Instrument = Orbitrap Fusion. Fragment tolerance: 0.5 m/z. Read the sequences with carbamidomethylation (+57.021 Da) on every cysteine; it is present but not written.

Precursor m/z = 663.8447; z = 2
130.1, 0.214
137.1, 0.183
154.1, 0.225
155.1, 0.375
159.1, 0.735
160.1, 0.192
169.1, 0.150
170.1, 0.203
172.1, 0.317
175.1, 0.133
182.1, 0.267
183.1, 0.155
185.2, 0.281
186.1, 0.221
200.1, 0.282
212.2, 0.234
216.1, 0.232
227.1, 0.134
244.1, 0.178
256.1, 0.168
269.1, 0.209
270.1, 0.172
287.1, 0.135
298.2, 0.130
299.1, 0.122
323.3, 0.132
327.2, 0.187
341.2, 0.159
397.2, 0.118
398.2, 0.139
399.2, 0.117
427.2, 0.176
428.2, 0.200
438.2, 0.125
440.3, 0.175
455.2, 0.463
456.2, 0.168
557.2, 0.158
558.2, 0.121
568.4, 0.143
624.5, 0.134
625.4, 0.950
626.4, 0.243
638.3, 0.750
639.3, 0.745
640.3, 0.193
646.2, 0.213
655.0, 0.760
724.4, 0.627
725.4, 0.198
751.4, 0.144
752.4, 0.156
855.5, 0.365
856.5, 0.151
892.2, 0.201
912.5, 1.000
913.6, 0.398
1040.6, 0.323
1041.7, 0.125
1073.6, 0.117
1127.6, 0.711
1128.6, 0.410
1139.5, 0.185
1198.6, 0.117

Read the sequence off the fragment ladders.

Precursor m/z = 663.8447, charge = 2+, neutral mass = 1325.675 Da.

The y series goes from the C-terminus, and its starting value is water plus a proton (19.018):
y(n) 185.2: +166.2 = residues left unassigned
y(n) 256.1: +70.9 = A
y(n) 327.2: +71.1 = A
y(n) 440.3: +113.1 = L/I
y(n) 568.4: +128.1 = K/Q
y(n) 625.4: +57.0 = G
y(n) 724.4: +99.0 = V
y(n) 855.5: +131.1 = M
y(n) 912.5: +57.0 = G
y(n) 1040.6: +128.1 = K/Q
y(n) 1127.6: +87.0 = S
y(n) 1198.6: +71.0 = A
Step from the last y ion to MH+: 128.1 = K/Q

Start at 1.007 (a proton) and follow the b series from the N-terminus:
b2 200.1: +199.1 = possibly A + K/Q
b3 287.1: +87.0 = S

These singly charged ions give only part of the sequence: (K/Q)AS(K/Q)GMVG(K/Q)LAA[166.2 Da]. L is written for L/I.

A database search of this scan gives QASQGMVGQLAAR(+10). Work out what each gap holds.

R(+10) accounts for the 166.2 gap (calc. 166.109).
Total: 1325.675 Da calculated, 1325.675 Da from the precursor.

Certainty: 99%
Matched peaks:
172.1  a2
182.1  b2-H2O
185.2  y1
200.1  b2
256.1  y2
269.1  b3-H2O
287.1  b3
327.2  y3
397.2  b4-H2O
398.2  b4-NH3
440.3  y4
455.2  b5-NH3
456.2  b5-NH3+i
568.4  y5
625.4  y6
626.4  y6+i
655.0  precursor-H2O^2
724.4  y7
725.4  y7+i
855.5  y8
856.5  y8+i
912.5  y9
913.6  y9+i
1040.6  y10
1041.7  y10+i
1127.6  y11
1128.6  y11+i
1198.6  y12